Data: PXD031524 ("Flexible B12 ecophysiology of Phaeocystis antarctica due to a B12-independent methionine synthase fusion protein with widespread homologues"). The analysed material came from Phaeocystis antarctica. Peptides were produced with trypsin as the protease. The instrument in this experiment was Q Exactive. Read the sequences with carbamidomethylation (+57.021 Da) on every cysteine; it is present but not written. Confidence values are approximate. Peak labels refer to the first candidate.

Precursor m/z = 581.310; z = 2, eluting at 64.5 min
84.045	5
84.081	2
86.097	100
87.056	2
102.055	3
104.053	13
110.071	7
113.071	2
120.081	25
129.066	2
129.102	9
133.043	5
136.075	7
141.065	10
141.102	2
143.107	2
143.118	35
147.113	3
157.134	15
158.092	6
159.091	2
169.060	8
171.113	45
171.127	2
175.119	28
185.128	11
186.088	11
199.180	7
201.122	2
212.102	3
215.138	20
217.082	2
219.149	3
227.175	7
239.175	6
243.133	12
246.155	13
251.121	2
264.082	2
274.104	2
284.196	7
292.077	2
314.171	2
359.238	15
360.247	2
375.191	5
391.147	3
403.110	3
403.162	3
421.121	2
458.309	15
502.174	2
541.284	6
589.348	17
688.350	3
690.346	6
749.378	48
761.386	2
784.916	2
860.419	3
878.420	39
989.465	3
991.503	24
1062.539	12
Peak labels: 84.045: immonium E-H2O | 86.097: immonium L/I | 102.055: immonium E | 104.053: immonium M | 133.043: immonium C(cam) | 143.118: a2 | 157.134: AL-CO internal | 158.092: y1-NH3 | 171.113: b2 | 175.119: y1 | 185.128: AL internal | 215.138: LE-CO internal | 243.133: LE internal | 246.155: y2 | 264.082: CM-CO internal | 284.196: b3 | 292.077: CM internal | 314.171: ALE internal | 359.238: y3 | 375.191: y6^2 | 391.147: CMV internal | 403.110: ECM-H2O internal | 403.162: LEC internal | 421.121: ECM internal | 458.309: y4 | 589.348: y5 | 749.378: y6 | 878.420: y7 | 991.503: y8 | 1062.539: y9
Best hit: VALECMVLAR (0.99)
Modified residues: only the fixed ones | Calculated monoisotopic mass: 1160.6046 Da | Intensity explained: 76% | Bonds covered: 9 of 9 | Protein's organism: Phaeocystis antarctica | Order taken from the database: none